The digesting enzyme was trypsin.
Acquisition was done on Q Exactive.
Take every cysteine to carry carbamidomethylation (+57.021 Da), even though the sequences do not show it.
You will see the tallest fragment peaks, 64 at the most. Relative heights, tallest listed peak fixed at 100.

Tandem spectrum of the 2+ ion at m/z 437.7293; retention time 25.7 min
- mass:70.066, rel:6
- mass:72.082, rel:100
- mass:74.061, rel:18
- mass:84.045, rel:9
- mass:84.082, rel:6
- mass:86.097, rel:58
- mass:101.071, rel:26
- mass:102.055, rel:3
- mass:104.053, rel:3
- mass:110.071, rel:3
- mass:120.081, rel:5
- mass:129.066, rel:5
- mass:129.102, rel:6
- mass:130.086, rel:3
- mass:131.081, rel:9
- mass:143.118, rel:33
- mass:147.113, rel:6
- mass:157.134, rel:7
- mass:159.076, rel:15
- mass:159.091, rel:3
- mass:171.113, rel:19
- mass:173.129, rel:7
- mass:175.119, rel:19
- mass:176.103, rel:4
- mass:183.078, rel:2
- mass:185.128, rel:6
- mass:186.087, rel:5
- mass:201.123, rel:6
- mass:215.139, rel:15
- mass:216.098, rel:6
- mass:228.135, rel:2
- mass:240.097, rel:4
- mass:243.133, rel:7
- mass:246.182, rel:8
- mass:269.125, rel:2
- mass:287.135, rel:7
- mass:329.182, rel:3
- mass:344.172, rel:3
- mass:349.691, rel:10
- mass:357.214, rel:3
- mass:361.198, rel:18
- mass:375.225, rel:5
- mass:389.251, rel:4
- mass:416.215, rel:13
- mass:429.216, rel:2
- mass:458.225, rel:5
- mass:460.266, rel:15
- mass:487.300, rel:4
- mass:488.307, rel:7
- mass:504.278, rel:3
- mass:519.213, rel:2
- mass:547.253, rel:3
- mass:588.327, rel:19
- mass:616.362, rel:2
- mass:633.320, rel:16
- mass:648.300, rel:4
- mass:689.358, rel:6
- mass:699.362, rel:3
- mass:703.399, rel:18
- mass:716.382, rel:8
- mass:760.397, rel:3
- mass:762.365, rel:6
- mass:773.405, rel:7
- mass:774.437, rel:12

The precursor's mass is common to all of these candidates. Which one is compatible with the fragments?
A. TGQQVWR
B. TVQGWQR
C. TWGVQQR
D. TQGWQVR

The peptide is TGQQVWR (A). How many b and y ions match? 8 for A, 4 for B, 2 for C and 4 for D.

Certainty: very high, 99%
Peak identities: 72.082 (Imm-V), 74.061 (a(1)), 84.045 (Imm-Q-NH3), 101.071 (Imm-Q), 131.081 (a(2)), 159.076 (b(2)), 159.091 (Imm-W), 175.119 (y(1)), 269.125 (b(3)-H2O), 287.135 (b(3)), 344.172 (y(2)-NH3), 361.198 (y(2)), 429.216 (p-NH3++), 460.266 (y(3)), 588.327 (y(4)), 699.362 (y(5)-NH3), 716.382 (y(5)), 773.405 (y(6))
Probable co-eluting peptide: LEEDTLR [z=2] - 243.133 (b(2)), 389.251 (y(3)), 504.278 (y(4)), 633.320 (y(5)), 762.365 (y(6))